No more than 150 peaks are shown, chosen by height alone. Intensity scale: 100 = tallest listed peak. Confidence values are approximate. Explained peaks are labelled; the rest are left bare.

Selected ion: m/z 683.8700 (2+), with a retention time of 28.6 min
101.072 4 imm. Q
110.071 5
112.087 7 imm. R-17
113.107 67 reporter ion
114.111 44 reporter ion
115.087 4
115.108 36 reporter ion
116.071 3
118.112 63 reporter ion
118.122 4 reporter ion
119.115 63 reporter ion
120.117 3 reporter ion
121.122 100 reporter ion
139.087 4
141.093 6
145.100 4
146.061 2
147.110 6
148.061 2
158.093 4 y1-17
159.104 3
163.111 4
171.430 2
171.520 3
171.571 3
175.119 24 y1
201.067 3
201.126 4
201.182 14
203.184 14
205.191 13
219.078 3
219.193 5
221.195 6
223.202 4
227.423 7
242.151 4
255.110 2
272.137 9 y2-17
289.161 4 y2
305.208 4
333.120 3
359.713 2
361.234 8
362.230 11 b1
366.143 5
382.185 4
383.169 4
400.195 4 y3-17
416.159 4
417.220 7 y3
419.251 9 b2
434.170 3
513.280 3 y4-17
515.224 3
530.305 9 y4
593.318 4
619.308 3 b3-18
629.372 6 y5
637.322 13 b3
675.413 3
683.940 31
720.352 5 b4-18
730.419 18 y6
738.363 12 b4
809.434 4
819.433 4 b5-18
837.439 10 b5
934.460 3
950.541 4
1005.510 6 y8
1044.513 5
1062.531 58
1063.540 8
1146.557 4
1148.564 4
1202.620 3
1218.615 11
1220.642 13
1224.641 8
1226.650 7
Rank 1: (itraq8)-GGW(diox)TVIQNR
Confidence in the match: 0.90
Modifications: an iTRAQ 8-plex tag on the N-terminus and dioxidation on W3
Elemental formula: C52[13C]7H95N18[15N]O18
Calculated monoisotopic mass: 1365.7308 Da
Explained intensity: 62%
Cleavages seen: 8 of 8
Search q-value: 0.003
Protein match: Fibrinogen beta chain (FGB, A0A452ENA3)
Location: 280-288
Organism: Capra hircus
Measured neutral mass: 1365.725 Da
Residues whose order the peaks leave open: none

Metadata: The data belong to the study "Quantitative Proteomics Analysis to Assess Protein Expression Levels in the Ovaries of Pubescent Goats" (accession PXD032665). Derived from Capra hircus. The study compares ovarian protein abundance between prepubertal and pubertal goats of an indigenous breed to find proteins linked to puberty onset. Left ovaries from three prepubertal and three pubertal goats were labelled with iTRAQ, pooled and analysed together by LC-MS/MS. Sample conditions: strain: Anhui white goat; material: ovary; itraq mix: prepubertal and pubertal ovaries. The protease here was trypsin. These spectra were measured on Q Exactive HF.